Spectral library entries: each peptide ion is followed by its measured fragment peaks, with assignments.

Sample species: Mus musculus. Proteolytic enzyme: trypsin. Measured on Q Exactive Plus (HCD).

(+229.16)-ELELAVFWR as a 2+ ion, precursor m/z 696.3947
102.055 / 7 <E immonium>; 110.071 / 22;
115.087 / 6; 116.070 / 7;
120.081 / 100 <F immonium>; 132.080 / 8;
136.075 / 12; 147.112 / 7;
158.092 / 13 <y1-17>; 158.964 / 11;
159.091 / 51 <W immonium>; 175.086 / 8;
175.118 / 60 <y1>; 185.128 / 9 <int LA>;
188.159 / 10; 198.087 / 6;
219.148 / 8; 230.169 / 78 <cleaved tag>;
243.133 / 10 <int LE>; 248.180 / 18;
258.144 / 12; 276.155 / 8;
283.103 / 10; 299.149 / 7;
301.207 / 9; 306.159 / 7 <int FW-28>;
327.144 / 9; 331.217 / 25 <a1>;
334.154 / 9 <int FW>; 344.170 / 23 <y2-17>;
359.212 / 36 <b1>; 361.197 / 8 <y2>;
375.223 / 8; 376.194 / 7;
376.274 / 20; 387.247 / 8;
408.770 / 8; 433.297 / 7;
444.300 / 8 <a2>; 464.269 / 7;
472.295 / 12 <b2>; 491.238 / 10 <y3-17>;
508.266 / 6 <y3>; 522.291 / 7;
551.301 / 6; 573.343 / 8 <a3>;
586.338 / 8; 601.338 / 39 <b3>;
652.348 / 7; 680.342 / 46;
686.428 / 11 <a4>; 714.421 / 40 <b4>;
750.401 / 7; 751.379 / 76;
785.457 / 54 <b5>; 791.454 / 14 <y6>;
864.461 / 14; 884.525 / 25 <b6>;
920.497 / 7 <y7>; 935.500 / 13;
1031.594 / 8 <b7>; 1033.578 / 16 <y8>;
1233.657 / 12; 1234.659 / 29
Estimated probability: 99%

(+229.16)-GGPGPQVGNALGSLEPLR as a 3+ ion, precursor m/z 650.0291
110.071 / 12; 115.086 / 20;
120.081 / 8; 136.075 / 6;
157.133 / 3; 158.092 / 7 <y1-17>;
172.071 / 9 <int GN>; 175.118 / 24 <y1>;
183.149 / 10 <int PL-28>; 186.087 / 5 <int NA>;
198.087 / 2; 211.143 / 7 <int PL>;
226.118 / 28 <int PQ>; 228.170 / 3;
230.169 / 19 <cleaved tag>; 240.133 / 6;
243.108 / 14 <int GNA>; 248.180 / 5;
271.139 / 5 <int VGN>; 271.175 / 4 <y2-17>;
280.164 / 3; 287.191 / 4 <b1>;
298.172 / 8; 306.686 / 27;
311.170 / 5; 325.222 / 2;
342.176 / 5 <int VGNA>; 344.212 / 18 <b2>;
353.196 / 5; 362.201 / 23;
368.228 / 21 <y3-17>; 376.274 / 8;
380.192 / 3 <int PGPQ>; 385.254 / 36 <y3>;
389.225 / 4; 410.238 / 3;
411.736 / 13; 440.246 / 3;
441.265 / 3 <b3>; 470.290 / 6 <a4>;
497.285 / 4; 498.285 / 100 <b4>;
514.296 / 7 <y4>; 524.275 / 3;
532.786 / 30; 612.364 / 6;
627.380 / 6 <y5>; 695.401 / 11 <a6>;
699.421 / 3; 714.411 / 9 <y6>;
723.396 / 54 <b6>; 753.421 / 3 <y7-18>;
771.433 / 49 <y7>; 794.469 / 5 <a7>;
822.463 / 8 <b7>; 879.485 / 5 <b8>;
884.516 / 21 <y8>; 955.553 / 6 <y9>;
993.527 / 4 <b9>; 1064.562 / 3 <b10>;
1069.595 / 5 <y10>; 1109.592 / 3 <y11-17>;
1126.617 / 10 <y11>; 1225.685 / 3 <y12>
Estimated probability: 99%

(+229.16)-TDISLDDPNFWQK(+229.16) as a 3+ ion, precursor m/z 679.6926
102.055 / 6; 110.071 / 10;
119.081 / 6; 120.081 / 48 <F immonium>;
132.080 / 6; 133.042 / 10;
136.075 / 8; 159.091 / 44 <W immonium>;
159.112 / 6; 167.081 / 8;
170.059 / 12; 173.128 / 5 <int IS-28>;
175.086 / 5; 175.118 / 6;
176.159 / 7; 183.148 / 11;
184.107 / 7 <int PN-28>; 195.076 / 6;
201.122 / 8 <int IS>; 212.102 / 40 <int PN>;
229.117 / 9 <int DI>; 230.169 / 78 <cleaved tag>;
248.180 / 8; 314.148 / 10;
326.169 / 8; 329.237 / 6;
331.217 / 6 <b1>; 359.170 / 6 <int PNF>;
376.274 / 100 <y1>; 413.234 / 9;
416.268 / 13; 422.241 / 8;
446.243 / 44 <b2>; 464.268 / 7;
486.321 / 6 <y2-18>; 487.305 / 25 <y2-17>;
489.357 / 15; 500.227 / 8;
503.262 / 5; 504.332 / 68 <y2>;
524.829 / 7; 529.352 / 11;
559.326 / 19 <b3>; 563.336 / 10;
602.441 / 6; 616.385 / 8;
628.347 / 12 <b4-18>; 646.358 / 26 <b4>;
673.404 / 7; 690.410 / 33 <y3>;
692.374 / 14; 702.912 / 5;
759.440 / 9 <b5>; 763.416 / 8;
774.497 / 8; 803.941 / 6;
837.478 / 8 <y4>; 843.473 / 9;
861.468 / 9; 861.955 / 8;
874.468 / 21 <b6>; 971.481 / 6 <b7-18>;
989.493 / 52 <b7>; 1200.590 / 6 <b9>
Estimated probability: 99%